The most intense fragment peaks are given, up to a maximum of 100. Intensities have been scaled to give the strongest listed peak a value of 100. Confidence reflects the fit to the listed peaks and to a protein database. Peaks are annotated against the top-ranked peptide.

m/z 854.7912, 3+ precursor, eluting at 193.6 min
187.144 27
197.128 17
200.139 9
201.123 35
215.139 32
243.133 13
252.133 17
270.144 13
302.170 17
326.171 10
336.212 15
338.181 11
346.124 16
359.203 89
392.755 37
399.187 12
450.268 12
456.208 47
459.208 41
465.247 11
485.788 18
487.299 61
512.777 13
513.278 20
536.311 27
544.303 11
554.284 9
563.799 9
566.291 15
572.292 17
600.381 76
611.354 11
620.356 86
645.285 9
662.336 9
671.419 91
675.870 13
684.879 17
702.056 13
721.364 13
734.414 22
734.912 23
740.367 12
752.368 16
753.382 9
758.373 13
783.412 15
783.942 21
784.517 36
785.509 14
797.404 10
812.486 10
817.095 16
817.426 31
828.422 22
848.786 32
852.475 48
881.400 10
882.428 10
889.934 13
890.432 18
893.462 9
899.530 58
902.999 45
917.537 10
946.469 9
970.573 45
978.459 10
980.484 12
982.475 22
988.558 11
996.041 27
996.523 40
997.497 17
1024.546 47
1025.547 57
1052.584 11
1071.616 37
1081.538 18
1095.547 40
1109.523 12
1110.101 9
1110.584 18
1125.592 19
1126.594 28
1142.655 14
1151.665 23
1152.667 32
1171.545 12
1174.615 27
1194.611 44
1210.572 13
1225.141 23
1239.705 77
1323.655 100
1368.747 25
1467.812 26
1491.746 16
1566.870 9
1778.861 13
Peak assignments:
| m/z | ion |
|---|---|
| 359.203 | y3 +PSR |
| 487.299 | y4 +K |
| 600.381 | y5 +L |
| 671.419 | y6 +A |
| 336.212 | y6^2 |
| 392.755 | y7^2 +L |
| 899.530 | y8 +D |
| 450.268 | y8^2 |
| 970.573 | y9 +A |
| 485.788 | y9^2 |
| 1071.616 | y10 +T |
| 536.311 | y10^2 |
| 1142.655 | y11 +A |
| 1239.705 | y12 +P |
| 620.356 | y12^2 |
| 1368.747 | y13 +E |
| 684.879 | y13^2 |
| 1467.812 | y14 +V |
| 734.414 | y14^2 |
| 1566.870 | y15 +V |
| 783.942 | y15^2 |
| 852.475 | y16^2 +H |
| 902.999 | y17^2 +T |
| 996.041 | y18^2 +W |
| 1052.584 | y19^2 +L |
| 1110.101 | y20^2 +D |
| 1174.615 | y21^2 +E |
| 783.412 | y21^3 |
| 1225.141 | y22^2 +T |
| 817.095 | y22^3 |
| 215.139 | b2 +IT |
| 459.208 | b4 +ED |
| 572.292 | b5 +L |
| 758.373 | b6 +W |
| 1095.547 | b9 +THV |
| 1194.611 | b10 +V |
| 1323.655 | b11 +E |
| 662.336 | b11^2 |
| 1491.746 | b13 +PA |
| 1778.861 | b16 +TAD |
| 889.934 | b16^2 |
| 946.469 | b17^2 +L |
| 611.354 | y12-H2O^2 |
| 675.870 | y13-H2O^2 |
| 197.128 | b2-H2O |
| 326.171 | b3-H2O |
| 554.284 | b5-H2O |
| 740.367 | b6-H2O |
| 978.459 | b8-H2O |
| 187.144 | a2 |
| 848.786 | precursor-H2O^3 |
| 252.133 | PAT-H2O internal |
| 270.144 | PAT internal |
| 338.181 | THV internal |
| 346.124 | TED internal |
| 399.187 | EPAT internal |
| 456.208 | PATAD internal |
| 465.247 | HVVE internal |
| 734.912 | y14^2 iso1 |
| 817.426 | y22^3 iso1 |
| 890.432 | b16^2 iso1 |
Call: ITEDLWTHVVEPATADLALKPSR
P(correct): 99%
Could also be: none in contention
Mods: none
Elemental formula: C115H184N30O36
Calculated mass: 2561.3490 Da
Precursor error: +1.1 ppm
Precursor neutral mass: 2561.352 Da
Stretches of unproven order: P21-R23

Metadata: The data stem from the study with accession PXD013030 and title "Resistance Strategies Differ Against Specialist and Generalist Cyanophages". Recorded for this sample: organism: Synechococcus; treatment: cyanophage infection. The enzyme used for digestion was trypsin. Mass spectrometer Q Exactive, fragmentation HCD.